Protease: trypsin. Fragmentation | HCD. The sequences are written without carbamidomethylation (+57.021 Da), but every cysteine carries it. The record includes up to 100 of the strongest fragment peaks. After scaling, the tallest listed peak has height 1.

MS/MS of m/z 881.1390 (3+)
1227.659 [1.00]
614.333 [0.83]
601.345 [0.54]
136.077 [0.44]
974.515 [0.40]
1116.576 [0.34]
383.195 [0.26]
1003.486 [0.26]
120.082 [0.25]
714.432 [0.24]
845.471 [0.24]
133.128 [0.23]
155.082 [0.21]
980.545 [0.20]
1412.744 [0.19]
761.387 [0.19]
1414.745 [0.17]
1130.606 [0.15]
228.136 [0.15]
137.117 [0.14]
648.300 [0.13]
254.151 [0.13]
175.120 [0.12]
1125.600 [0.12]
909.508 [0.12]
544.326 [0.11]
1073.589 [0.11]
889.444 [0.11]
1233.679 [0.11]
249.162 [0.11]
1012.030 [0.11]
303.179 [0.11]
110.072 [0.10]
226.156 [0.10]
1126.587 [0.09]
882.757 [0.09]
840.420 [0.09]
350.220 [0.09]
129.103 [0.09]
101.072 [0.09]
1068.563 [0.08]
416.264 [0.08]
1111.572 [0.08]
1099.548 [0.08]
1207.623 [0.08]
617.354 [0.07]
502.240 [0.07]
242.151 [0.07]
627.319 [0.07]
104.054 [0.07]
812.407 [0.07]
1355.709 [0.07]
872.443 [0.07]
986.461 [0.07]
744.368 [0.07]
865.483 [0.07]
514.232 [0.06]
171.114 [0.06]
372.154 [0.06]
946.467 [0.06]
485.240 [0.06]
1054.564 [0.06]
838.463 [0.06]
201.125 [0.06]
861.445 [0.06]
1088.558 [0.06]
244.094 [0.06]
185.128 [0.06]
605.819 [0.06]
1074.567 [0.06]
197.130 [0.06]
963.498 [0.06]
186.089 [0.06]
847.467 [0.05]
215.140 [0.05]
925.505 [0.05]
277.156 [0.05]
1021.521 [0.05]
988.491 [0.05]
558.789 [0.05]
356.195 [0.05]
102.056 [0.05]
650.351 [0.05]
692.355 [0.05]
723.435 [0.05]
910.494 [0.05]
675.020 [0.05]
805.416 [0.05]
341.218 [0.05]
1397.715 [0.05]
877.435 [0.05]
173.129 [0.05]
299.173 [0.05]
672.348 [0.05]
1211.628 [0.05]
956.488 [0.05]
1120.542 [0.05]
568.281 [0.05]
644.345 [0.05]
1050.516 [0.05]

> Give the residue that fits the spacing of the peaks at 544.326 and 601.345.
Difference 57.019, in line with glycine (G) (residue mass 57.021).

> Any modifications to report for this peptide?
The answer is no.

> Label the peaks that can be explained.
175.120 (y1 +R) | 303.179 (y2 +Q) | 416.264 (y3 +L) | 544.326 (y4 +Q) | 601.345 (y5 +G) | 714.432 (y6 +L) | 845.471 (y7 +M) | 974.515 (y8 +E) | 1073.589 (y9 +V) | 1130.606 (y10 +G) | 1227.659 (y11 +P) | 614.333 (y11(2+)) | 1355.709 (y13 +GA) | 1412.744 (y14 +G) | 277.156 (b2 +YI) | 648.300 (b5 +DQQ) | 761.387 (b6 +I) | 889.444 (b7 +Q) | 946.467 (b8 +G) | 1003.486 (b9 +G) | 1116.576 (b10 +L) | 1414.745 (b14) | 605.819 (y11-17(2+)) | 986.461 (b9-17) | 1099.548 (b10-17) | 1397.715 (b14-17) | 249.162 (a2) | 155.082 (int PG) | 171.114 (int GL) | 186.089 (int QG) | 228.136 (int GGL) | 242.151 (int QI) | 244.094 (int DQ) | 254.151 (int PGV) | 299.173 (int IQG) | 341.218 (int GGLI) | 356.195 (int IQGG) | 372.154 (int DQQ) | 383.195 (int PGVE) | 485.240 (int IDQQ) | 627.319 (int PGVEML) | 101.072 (imm. Q) | 102.056 (imm. E) | 104.054 (imm. M) | 136.077 (imm. Y)

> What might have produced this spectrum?
YIDQQIQGGLIGGAPGVEMLGQLQR
Confidence: 0.99

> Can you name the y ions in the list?
y1, y2, y3, y4, y5, y6, y7, y8, y9, y10, y11, y13 and y14.

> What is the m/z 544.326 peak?
m/z 544.326 is y4: the last 4 residues (QLQR), charge 1+.

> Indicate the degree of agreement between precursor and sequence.
The calculated m/z is 881.1304, so the error is +9.8 ppm.